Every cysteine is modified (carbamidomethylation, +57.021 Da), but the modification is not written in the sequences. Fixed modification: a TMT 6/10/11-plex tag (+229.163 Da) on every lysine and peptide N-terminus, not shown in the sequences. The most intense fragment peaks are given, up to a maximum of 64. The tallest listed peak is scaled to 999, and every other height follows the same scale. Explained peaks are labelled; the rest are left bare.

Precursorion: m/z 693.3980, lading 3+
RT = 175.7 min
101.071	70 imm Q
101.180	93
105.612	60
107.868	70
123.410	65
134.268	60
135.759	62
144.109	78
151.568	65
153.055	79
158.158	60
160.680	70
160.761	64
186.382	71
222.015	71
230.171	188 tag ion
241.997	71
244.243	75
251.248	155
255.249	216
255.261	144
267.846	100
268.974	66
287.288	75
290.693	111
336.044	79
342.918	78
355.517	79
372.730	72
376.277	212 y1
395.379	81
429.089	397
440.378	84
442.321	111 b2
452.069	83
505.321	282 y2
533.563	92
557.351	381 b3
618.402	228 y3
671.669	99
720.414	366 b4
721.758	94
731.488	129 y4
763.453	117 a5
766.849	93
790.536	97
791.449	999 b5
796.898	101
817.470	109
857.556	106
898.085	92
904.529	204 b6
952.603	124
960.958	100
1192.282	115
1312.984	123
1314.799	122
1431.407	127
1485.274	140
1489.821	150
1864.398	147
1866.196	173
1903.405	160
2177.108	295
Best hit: VLDYAIEADQLIEK, probability 99%
Modifications: only the fixed ones | Formula: C89[13C]8H158N18[15N]2O29 | Monoisotopic mass: 2077.1713 Da | Mass error: +0.4 ppm | Intensity explained: 37% | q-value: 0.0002 | Order not shown by the fragments: V1-L2, E7-Q10

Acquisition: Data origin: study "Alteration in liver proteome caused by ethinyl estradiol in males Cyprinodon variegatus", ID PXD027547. Origin (species): Cyprinodon variegatus. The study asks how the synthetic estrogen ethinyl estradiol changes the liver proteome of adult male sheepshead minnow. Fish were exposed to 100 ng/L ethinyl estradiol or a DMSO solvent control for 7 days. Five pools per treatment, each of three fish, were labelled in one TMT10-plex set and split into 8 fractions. Experimental condition: run type: fraction series; material: liver; sex: male; TMT mix: 5 ethinyl estradiol 100 ng/L pools and 5 solvent control (DMSO) pools; time: 7 days exposure. The proteins had been digested by trypsin. Note that the instrument was LTQ Orbitrap Elite.